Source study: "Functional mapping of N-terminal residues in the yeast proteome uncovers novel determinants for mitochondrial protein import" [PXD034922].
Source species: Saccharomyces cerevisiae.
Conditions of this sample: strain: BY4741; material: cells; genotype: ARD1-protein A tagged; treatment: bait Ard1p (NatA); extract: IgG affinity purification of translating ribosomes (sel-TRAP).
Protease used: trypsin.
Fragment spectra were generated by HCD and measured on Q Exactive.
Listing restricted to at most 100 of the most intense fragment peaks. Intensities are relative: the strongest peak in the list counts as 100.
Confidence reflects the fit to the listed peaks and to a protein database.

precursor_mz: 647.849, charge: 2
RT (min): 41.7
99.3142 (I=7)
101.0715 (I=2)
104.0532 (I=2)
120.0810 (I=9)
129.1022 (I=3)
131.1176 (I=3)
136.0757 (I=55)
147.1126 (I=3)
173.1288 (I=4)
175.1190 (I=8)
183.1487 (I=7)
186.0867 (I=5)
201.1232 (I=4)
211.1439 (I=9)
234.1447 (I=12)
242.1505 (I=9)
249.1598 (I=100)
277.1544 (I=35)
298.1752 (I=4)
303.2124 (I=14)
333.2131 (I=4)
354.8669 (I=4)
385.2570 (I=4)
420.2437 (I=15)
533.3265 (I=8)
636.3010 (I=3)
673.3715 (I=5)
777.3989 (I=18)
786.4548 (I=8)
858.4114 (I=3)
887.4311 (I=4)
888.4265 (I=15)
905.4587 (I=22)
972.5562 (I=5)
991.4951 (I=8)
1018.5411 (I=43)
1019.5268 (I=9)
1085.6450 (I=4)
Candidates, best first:
1. YILQEDLSVSK [99%]
Mods: none; Calculated monoisotopic mass: 1293.6816 Da; Bonds covered: 8 of 10; Source protein: 3-hydroxy-3-methylglutaryl-coenzyme A reductase 1 (HMG1, P12683); Protein positions: 135-145; Species: Saccharomyces cerevisiae
Ion assignments: [(101.0715, "imm(Q)"), (129.1022, "y1-H2O"), (136.0757, "imm(Y)"), (147.1126, "y1"), (173.1288, "LS-CO internal"), (201.1232, "LS internal"), (234.1447, "y2"), (242.1505, "LQ internal"), (249.1598, "a2"), (277.1544, "b2"), (333.2131, "y3"), (420.2437, "y4"), (533.3265, "y5"), (777.3989, "y7"), (888.4265, "y8-NH3"), (905.4587, "y8"), (1018.5411, "y9")]